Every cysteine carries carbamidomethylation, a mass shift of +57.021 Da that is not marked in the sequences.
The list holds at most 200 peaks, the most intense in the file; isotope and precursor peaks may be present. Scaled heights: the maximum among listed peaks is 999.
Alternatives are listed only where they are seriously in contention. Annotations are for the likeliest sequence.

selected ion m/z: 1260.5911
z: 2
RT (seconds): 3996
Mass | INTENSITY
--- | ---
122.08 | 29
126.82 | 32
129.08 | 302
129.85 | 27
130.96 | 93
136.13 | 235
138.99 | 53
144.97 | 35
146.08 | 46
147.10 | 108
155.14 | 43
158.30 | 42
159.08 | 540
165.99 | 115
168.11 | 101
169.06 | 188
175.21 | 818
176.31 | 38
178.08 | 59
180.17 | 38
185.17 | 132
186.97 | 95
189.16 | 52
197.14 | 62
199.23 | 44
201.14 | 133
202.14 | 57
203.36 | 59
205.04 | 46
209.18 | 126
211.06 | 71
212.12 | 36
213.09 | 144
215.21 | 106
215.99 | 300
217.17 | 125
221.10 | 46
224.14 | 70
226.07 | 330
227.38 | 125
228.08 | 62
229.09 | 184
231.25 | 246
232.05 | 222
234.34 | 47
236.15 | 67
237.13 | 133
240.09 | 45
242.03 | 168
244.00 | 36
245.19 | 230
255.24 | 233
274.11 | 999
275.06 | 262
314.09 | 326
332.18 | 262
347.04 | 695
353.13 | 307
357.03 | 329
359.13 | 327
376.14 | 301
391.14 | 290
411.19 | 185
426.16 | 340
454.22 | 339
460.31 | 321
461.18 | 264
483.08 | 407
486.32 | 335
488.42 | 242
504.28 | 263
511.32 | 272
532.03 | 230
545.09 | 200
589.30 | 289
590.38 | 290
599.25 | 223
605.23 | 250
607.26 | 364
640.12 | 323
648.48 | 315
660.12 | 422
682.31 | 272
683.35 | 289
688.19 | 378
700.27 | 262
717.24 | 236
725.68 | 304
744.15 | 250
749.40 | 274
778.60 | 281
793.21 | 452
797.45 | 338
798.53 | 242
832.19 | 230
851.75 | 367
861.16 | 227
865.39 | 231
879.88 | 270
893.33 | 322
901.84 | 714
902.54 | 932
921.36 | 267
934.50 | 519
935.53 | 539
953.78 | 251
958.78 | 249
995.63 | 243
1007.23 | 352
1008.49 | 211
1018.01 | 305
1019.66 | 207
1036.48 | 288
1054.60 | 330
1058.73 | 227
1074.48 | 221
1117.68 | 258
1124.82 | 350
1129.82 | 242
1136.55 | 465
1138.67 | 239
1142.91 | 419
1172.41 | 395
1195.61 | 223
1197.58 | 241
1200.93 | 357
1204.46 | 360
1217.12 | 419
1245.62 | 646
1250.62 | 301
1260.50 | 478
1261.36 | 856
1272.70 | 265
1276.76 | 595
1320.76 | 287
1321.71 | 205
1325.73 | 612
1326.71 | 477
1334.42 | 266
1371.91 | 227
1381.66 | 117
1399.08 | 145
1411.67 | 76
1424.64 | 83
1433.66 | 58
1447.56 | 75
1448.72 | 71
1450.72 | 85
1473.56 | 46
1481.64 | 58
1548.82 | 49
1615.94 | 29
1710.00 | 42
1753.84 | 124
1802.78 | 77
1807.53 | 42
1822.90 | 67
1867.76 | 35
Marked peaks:
mz,ion
175.21,y1
274.11,b3
347.04,y3
460.31,y4
589.30,y5
599.25,b6-H2O
700.27,b7-H2O
797.45,y7
934.50,y8
1136.55,y10
1217.12,y22++
1320.76,y12
1321.71,y12 M+1
1802.78,y16
Best match: SADITETPAWQALSDHHAEIGDR (prob. 99%)
PTMs: none
Formula: C107H162N32O39
Theoretical neutral mass: 2519.1677 Da
Mass error: -0.0 ppm
Backbone bonds with an ion: 11 of 22
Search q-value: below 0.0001
From protein: Glucose-6-phosphate isomerase (pgi, A0R3N9)
Neutral mass: 2519.168 Da

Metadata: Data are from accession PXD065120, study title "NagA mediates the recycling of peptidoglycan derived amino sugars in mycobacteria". Taxon: Mycolicibacterium smegmatis. Sample details: material: whole cells; medium: Middlebrook 7H9; time: mid-exponential phase (OD600 0.8); genotype: wild type. The proteins had been digested by trypsin. Instrument of acquisition: Orbitrap Fusion. Fragment m/z values are accurate only to about 0.5.